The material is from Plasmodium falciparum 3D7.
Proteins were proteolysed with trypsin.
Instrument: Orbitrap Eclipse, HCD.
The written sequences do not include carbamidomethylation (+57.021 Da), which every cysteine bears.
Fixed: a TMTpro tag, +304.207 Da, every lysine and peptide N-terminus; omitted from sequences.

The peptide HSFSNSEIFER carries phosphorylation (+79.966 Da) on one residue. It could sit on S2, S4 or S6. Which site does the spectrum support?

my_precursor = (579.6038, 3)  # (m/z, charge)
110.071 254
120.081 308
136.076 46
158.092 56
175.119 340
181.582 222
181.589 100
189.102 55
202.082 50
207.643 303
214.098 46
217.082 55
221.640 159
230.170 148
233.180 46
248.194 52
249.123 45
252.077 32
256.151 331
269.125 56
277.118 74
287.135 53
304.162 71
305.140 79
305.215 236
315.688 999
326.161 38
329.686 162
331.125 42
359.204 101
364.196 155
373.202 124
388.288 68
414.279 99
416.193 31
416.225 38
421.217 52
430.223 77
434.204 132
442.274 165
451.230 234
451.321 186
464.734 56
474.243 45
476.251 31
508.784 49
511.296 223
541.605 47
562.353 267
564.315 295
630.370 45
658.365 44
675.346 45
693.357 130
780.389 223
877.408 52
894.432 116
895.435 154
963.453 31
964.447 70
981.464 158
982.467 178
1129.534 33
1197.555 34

Modification site S2, peptide HS(ph)FSNSEIFER. Putting the modification on S2 matches b2++ at 305.140 and y8+ at 981.464; putting it on S4 does not. Compatible with y6+ at 780.389, y7+ at 894.432 and y8+ at 981.464: S2. Not compatible: S6.

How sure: 99%
Interpreted peaks: 175.119 is y1+, 256.151 is b2-H3PO4++, 120.081 is Imm-F, 564.315 is y4+, 110.071 is Imm-H, 305.215 is whole tag, 451.230 is y3+, 780.389 is y6+, 511.296 is b2-H3PO4+, 982.467 is y8+ iso1, 442.274 is b1+, 329.686 is b3-H3PO4++, 221.640 is b1++, 981.464 is y8+, 434.204 is y3-NH3+, 693.357 is y5+, 373.202 is b4-H3PO4++, 894.432 is y7+, 414.279 is a1+, 305.140 is b2++, 430.223 is b5-H3PO4++, 277.118 is int. FE, 304.162 is y2+, 158.092 is y1-NH3+, 217.082 is int. SE, 287.135 is y2-NH3+, 877.408 is y7-NH3+, 202.082 is int. SN, 675.346 is y5-H2O+, 249.123 is int. FE-CO, 658.365 is b3-H3PO4+, 331.125 is int. NSE, 1197.555 is y10-H3PO4+, 963.453 is y8-H2O+